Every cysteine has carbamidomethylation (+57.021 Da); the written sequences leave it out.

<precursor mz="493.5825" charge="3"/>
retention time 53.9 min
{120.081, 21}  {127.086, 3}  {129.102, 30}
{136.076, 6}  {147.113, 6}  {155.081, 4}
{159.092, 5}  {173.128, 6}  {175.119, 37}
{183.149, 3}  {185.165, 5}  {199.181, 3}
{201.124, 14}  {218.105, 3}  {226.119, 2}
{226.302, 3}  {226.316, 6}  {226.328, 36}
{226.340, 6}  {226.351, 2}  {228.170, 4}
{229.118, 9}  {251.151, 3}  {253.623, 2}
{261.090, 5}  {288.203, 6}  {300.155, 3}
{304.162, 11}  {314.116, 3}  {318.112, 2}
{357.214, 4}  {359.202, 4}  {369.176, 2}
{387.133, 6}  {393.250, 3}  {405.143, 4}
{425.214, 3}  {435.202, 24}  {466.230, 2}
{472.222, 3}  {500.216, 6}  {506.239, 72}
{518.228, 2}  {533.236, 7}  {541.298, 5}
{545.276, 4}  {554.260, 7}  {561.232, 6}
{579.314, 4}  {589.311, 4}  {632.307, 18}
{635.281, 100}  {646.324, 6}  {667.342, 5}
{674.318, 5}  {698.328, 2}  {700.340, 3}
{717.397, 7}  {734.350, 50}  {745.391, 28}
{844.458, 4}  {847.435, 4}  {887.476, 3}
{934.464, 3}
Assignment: VKEGMSIVEAMER
Probability: 99%
PTMs: none | Molecular formula: C61H107N17O21S2 | Explained intensity: 63% | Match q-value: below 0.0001 | Order not shown by the fragments: V1-K2, G4-M5
Fragment assignments:
635.281: y5
506.239: y4
734.350: y6
175.119: y1
745.391: b7
435.202: y3
632.307: b6
201.124: int. SI
304.162: y2
229.118: int. VE
717.397: a7
173.128: int. SI-CO
261.090: int. ME
844.458: b8
228.170: b2
357.214: b3
847.435: y7
405.143: int. EGMS
545.276: b5
300.155: int. VEA
218.105: y3^2+
934.464: y8
318.112: int. EGM
253.623: y4^2+

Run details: The sample originates from Rattus norvegicus. Conditions of this sample: strain: Brown Norway; material: visual cortex. Protease for the digest: trypsin. Data were collected on Orbitrap Exploris 480.